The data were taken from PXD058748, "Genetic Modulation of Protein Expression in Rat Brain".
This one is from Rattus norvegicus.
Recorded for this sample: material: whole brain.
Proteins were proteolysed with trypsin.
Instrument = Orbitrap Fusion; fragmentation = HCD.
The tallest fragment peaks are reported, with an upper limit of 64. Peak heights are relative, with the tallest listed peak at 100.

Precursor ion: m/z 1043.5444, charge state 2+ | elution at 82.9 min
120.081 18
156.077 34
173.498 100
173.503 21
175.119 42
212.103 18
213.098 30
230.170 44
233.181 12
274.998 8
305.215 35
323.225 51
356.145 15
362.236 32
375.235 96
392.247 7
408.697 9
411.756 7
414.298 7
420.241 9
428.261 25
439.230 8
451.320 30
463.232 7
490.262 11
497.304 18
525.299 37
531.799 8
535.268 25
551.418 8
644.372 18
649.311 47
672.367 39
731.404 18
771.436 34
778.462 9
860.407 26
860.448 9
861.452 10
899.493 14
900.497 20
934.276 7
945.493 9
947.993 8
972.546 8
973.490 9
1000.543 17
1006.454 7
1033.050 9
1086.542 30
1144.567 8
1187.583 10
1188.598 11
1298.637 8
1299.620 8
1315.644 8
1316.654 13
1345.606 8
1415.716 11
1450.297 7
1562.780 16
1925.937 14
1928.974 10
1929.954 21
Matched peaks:
- F immonium, 120.08
- y1+, 175.12
- whole tag, 305.22
- internal PEE, 356.15
- b1+, 362.24
- y3+, 375.24
- y4+, 490.26
- a2+, 497.30
- b2+, 525.30
- a3+, 644.37
- b3+, 672.37
- y6+, 731.40
- b4+, 771.44
- y7+, 860.45
- b5+, 899.49
- a6+, 972.55
- b6+, 1000.54
- y9+, 1086.54
- y10+, 1187.58
- y11+, 1315.64
Proposed peptides:
* (+304.21)-GYFVQTPEELQDSLR, confident
Mods: a TMTpro tag on the N-terminus; Molecular formula: C87[13C]7H145N21[15N]2O30; Monoisotopic mass: 2085.0703 Da; Share of listed intensity explained: 40%; Bonds covered: 11 of 14; Observed mass: 2085.074 Da; Residues whose order the peaks leave open: P7-E8, L10-Q11, S13-L14